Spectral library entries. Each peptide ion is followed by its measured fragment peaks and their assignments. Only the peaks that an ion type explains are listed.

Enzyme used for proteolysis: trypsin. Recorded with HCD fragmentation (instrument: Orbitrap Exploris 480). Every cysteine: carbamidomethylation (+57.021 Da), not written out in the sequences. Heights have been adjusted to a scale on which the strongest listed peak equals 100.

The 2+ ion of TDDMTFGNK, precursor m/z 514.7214
120.080 38 "immonium F"
129.102 100 "y1-H2O"
130.086 31 "y1-NH3"
147.113 45 "y1"
189.087 28 "a2"
217.081 30 "b2"
261.155 16 "y2"
318.176 25 "y3"
332.108 29 "b3"
465.245 23 "y4"
566.290 26 "y5"
697.331 16 "y6"
812.354 20 "y7"
927.371 12 "y8"
P(correct): 0.99

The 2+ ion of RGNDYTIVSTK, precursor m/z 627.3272
112.087 10 "immonium R-NH3"
129.102 100 "y1-H2O"
129.114 7 "a1"
130.086 48 "y1-NH3"
136.075 25 "immonium Y"
147.112 87 "y1"
185.164 8 "int. IV-CO"
197.128 14 "int. TI-H2O"
213.159 7 "int. IV"
215.139 11 "int. TI"
230.150 16 "y2-H2O"
248.160 46 "y2"
335.193 53 "y3"
345.154 8 "b6-H2O²⁺"
401.695 8 "b7-H2O²⁺"
434.260 18 "y4"
443.198 35 "b4"
606.261 9 "b5"
618.320 16 "parent-H2O²⁺"
618.813 14 "parent-NH3²⁺"
619.312 15 "parent-NH3²⁺ iso1"
689.300 18 "b6-H2O"
707.308 46 "b6"
792.394 31 "a7"
820.392 71 "b7"
891.461 39 "a8"
919.461 35 "b8"
978.493 10 "a9"
979.499 11 "a9 iso1"
988.479 12 "b9-H2O"
989.469 9 "b9-NH3"
1006.495 21 "b9"
1079.542 16 "y10-H2O"
1107.541 13 "b10"
P(correct): 0.99

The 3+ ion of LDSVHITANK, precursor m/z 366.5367
110.071 45 "immonium H"
129.102 100 "y1-H2O"
130.086 30 "y1-NH3"
131.080 14 "y2²⁺"
147.112 50 "y1"
201.123 13 "a2"
261.157 10 "y2"
342.193 17 "y6²⁺"
433.240 14 "y4"
439.191 13 "int. DSVH"
492.758 10 "y9²⁺"
546.324 10 "y5"
683.381 9 "y6"
P(correct): 0.98

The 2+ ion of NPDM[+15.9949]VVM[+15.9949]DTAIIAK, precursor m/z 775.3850
129.101 100 "y1-H2O"
130.085 40 "y1-NH3"
147.112 73 "y1"
184.107 14 "a2"
200.138 20 "y2-H2O"
201.121 28 "y2-NH3"
212.101 28 "b2"
218.148 54 "y2"
309.119 14 "b3-H2O"
310.103 14 "b3-NH3"
327.128 15 "b3"
331.230 34 "y3"
474.163 21 "b4"
814.461 23 "y8-CH4SO"
878.464 21 "y8"
913.532 20 "y9-CH4SO"
977.519 33 "y9"
1059.559 22 "y10-NH3"
1106.464 48 "b10"
1159.636 15 "y11-CH4SO"
P(correct): 0.99